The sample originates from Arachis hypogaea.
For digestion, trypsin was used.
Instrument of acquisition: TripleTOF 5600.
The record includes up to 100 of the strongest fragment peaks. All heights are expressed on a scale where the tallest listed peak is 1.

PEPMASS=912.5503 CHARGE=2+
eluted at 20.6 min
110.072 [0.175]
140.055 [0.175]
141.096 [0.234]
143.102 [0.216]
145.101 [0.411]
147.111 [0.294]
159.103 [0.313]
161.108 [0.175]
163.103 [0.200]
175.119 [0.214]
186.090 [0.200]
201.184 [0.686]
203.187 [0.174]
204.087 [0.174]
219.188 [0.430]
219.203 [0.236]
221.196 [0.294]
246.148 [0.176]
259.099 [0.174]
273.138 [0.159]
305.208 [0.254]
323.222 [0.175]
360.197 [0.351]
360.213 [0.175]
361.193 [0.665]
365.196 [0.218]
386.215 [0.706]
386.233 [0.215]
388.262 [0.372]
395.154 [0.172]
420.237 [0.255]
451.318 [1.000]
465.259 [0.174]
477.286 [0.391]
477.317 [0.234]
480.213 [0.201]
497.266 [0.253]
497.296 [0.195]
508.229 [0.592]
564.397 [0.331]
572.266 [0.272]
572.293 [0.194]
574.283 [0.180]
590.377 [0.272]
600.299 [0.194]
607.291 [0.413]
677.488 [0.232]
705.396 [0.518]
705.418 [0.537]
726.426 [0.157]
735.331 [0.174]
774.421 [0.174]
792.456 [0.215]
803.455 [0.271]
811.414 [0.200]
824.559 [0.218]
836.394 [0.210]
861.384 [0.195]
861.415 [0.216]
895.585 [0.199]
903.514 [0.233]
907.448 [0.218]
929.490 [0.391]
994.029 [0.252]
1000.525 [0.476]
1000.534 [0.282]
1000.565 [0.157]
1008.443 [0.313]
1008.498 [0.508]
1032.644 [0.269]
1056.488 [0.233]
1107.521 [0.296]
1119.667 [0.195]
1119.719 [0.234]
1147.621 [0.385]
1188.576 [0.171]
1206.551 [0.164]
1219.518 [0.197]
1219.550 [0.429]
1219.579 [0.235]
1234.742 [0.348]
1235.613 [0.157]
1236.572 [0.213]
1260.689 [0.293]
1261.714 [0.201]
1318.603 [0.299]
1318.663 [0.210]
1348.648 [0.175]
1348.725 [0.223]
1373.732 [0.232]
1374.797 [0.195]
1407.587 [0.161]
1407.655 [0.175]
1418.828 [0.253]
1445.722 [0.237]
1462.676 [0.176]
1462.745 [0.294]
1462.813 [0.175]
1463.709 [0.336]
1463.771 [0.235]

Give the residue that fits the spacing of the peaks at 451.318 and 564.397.
Measured gap 113.079 versus residue mass 113.084: a match to leucine or isoleucine (L/I).

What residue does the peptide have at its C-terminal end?
Lysine, K.

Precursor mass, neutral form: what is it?
That works out to 1823.086 Da: (m/z − 1.00728) × 2.

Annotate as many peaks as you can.
110.072 = imm. H, 451.318 = y1, 465.259 = b6^2, 564.397 = y2, 590.377 = b3, 677.488 = y3, 705.418 = b4, 774.421 = b5-H2O, 824.559 = y4, 895.585 = y5, 929.490 = b6, 1000.534 = b7, 1032.644 = y6, 1119.667 = y7, 1147.621 = b8, 1260.689 = b9, 1418.828 = y10

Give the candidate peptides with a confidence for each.
[iTRAQ8plex]-TAIDSHAFLLK[iTRAQ8plex] (0.99)

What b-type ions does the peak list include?
b3, b4, b6, b7, b8 and b9.

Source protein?
Carboxypeptidase (Ahy_B09g095411, A0A444XDS2), residues 153 to 163 (shared; other genes: 2).

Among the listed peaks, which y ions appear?
y1, y2, y3, y4, y5, y6, y7 and y10.